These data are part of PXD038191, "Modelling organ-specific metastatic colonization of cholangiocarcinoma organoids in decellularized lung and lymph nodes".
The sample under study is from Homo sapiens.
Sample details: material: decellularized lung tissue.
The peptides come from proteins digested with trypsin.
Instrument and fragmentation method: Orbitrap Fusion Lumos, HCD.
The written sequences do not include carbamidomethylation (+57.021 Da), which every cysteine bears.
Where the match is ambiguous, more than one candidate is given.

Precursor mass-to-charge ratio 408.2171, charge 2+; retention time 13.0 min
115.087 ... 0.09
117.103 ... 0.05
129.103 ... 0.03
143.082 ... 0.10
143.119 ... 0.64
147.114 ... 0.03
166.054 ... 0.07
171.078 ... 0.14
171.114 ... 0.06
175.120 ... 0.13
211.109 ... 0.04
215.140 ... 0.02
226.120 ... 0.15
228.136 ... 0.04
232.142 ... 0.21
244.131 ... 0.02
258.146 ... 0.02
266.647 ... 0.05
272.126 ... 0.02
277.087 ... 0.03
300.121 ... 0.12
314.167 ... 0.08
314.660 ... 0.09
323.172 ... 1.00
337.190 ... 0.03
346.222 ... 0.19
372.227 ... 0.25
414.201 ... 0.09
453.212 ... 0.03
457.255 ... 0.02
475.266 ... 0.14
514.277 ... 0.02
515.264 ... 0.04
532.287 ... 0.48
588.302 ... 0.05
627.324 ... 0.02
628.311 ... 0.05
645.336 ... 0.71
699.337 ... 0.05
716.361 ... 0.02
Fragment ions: 129.103 is y1-H2O | 147.114 is y1 | 211.109 is b2-NH3 | 228.136 is b2 | 244.131 is y4(2+) | 258.146 is y2-NH3 | 372.227 is y3 | 588.302 is y5 | 699.337 is y6-NH3 | 716.361 is y6
Top hit: VQTDPQK 0.90
Modifications: none
Molecular formula: C34H58N10O13
Calculated monoisotopic mass: 814.4185 Da
Matched intensity: 10%
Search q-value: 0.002
Taxon: Homo sapiens
Measured neutral mass: 814.420 Da
Stretches of unproven order: P5-Q6